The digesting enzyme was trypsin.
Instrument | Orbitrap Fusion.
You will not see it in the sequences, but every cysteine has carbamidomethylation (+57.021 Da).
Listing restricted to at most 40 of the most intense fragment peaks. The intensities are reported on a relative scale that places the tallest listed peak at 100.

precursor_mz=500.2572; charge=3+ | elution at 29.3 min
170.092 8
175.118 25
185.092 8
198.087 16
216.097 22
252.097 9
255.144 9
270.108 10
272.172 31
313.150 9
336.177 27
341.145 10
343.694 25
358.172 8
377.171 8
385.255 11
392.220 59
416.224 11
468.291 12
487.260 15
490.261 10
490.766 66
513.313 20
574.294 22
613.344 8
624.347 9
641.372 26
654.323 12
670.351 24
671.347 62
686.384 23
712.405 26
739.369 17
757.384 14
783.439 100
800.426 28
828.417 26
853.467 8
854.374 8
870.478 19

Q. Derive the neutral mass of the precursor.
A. 1497.750 Da = 3 × (m/z − 1.00728).

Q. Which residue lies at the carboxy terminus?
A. The residue is arginine (R).

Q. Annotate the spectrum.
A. y1 (175.118), y4 (416.224), y5 (487.260), y6 (574.294), y7 (671.347), y7 2+ (336.177), b4 (468.291), b6 (670.351), b7 (757.384), b8 (828.417), y7-NH3 (654.323), b7-H2O (739.369), a8 (800.426), SAG-H2O internal (198.087), SAG internal (216.097), PSAG internal (313.150)

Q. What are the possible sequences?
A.
1) RTPLSDSAPSAGPSR | 0.98

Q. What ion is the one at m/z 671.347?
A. Identity of m/z 671.347: y7 - the last 7 residues (PSAGPSR), charge 1+.